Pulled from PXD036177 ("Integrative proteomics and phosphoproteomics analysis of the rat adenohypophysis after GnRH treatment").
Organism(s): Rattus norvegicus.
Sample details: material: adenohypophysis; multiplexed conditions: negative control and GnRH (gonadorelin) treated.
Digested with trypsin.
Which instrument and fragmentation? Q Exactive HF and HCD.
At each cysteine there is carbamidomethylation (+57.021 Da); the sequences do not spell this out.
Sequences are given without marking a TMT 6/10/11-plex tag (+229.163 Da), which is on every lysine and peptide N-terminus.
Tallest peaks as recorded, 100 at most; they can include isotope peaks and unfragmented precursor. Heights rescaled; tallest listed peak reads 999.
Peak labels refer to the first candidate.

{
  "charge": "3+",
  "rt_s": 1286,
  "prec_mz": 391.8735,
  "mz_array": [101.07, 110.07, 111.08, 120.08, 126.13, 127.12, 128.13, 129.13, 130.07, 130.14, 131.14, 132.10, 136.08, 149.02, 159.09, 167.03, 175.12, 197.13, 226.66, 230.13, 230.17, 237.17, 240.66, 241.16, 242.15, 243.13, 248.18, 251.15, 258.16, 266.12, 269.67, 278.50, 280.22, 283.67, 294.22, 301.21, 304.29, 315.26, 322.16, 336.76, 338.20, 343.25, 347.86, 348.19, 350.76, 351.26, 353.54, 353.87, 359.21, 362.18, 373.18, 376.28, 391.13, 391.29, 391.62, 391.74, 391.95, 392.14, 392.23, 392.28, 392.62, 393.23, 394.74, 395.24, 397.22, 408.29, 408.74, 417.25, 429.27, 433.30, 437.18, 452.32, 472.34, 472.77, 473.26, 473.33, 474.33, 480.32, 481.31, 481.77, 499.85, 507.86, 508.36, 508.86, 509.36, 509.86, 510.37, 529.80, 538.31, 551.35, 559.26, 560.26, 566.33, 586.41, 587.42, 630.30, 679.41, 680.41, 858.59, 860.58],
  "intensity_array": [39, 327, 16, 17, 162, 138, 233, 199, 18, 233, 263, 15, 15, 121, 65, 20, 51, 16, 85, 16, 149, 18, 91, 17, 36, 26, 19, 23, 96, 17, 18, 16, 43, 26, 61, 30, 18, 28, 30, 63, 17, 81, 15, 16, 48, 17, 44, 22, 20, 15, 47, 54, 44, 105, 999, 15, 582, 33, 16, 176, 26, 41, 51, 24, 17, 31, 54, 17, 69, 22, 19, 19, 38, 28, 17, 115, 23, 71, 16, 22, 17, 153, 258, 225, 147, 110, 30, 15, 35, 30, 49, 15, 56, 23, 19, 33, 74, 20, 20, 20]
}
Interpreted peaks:
175.12 y(1) +R
322.16 y(2) +M[+15.9949]
437.18 y(3) +D
343.25 b(1) +I
480.32 b(2) +H
240.66 b(2)++
551.35 b(3) +A
258.16 y(2)-CH4SO
373.18 y(3)-CH4SO
559.26 y(4)-CH4SO
630.30 y(5)-CH4SO
315.26 a(1)
452.32 a(2)
110.07 imm H
159.09 imm W
230.17 intact tag
126.13 reporter ion
127.12 reporter ion
128.13 reporter ion
129.13 reporter ion
130.14 reporter ion
131.14 reporter ion
111.08 imm H isotope
241.16 b(2)++ isotope
481.31 b(2) isotope
560.26 y(4)-CH4SO isotope
Rank 1: IHAWDM[+15.9949]R [0.99]
Molecular formula: C49[13C]4H81N14[15N]O13S
Matched intensity: 34%
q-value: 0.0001
Protein match: Thimet oligopeptidase (Thop1, P24155)
Protein positions: 332-338
Order not fixed by the main ion series: none